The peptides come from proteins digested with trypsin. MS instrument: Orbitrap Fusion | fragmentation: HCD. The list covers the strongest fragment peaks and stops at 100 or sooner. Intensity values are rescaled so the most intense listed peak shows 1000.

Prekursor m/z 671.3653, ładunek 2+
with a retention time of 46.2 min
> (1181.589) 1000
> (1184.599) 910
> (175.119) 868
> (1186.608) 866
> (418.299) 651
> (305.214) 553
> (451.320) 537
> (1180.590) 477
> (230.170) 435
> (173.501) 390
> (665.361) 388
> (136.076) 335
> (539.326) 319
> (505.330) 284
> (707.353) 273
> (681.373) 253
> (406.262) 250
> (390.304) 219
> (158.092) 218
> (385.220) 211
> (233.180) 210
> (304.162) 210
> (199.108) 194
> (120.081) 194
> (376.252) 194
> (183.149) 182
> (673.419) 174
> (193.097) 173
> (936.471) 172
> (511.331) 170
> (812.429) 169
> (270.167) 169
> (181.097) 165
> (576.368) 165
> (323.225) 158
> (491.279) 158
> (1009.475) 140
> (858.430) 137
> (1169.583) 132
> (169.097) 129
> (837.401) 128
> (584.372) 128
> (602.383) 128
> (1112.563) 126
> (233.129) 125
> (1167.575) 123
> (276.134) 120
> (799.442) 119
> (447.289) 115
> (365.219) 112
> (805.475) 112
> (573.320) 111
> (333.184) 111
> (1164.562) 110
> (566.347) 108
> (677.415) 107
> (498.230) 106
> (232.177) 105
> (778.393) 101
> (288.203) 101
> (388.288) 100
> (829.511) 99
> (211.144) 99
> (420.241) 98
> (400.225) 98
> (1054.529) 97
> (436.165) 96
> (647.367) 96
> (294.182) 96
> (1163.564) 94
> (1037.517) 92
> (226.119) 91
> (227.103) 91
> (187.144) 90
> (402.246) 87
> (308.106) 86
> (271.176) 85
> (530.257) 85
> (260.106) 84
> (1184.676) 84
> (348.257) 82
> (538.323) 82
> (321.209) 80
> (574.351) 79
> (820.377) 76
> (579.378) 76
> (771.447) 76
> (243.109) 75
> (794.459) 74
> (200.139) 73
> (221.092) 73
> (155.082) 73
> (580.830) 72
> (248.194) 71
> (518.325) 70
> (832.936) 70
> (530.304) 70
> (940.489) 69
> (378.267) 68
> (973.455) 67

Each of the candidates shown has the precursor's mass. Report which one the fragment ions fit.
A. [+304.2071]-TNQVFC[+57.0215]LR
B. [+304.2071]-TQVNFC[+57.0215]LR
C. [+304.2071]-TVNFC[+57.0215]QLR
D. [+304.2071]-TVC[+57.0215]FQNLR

The answer is D.

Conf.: 0.99
Peak annotations:
120.081 → immonium F
158.092 → y1-NH3
175.119 → y1
271.176 → y2-NH3
288.203 → y2
305.214 → whole tag
378.267 → a1
385.220 → y3-NH3
402.246 → y3
406.262 → b1
505.330 → b2
530.304 → y4
665.361 → b3
812.429 → b4
820.377 → y6-NH3
837.401 → y6
936.471 → y7
940.489 → b5
1054.529 → b6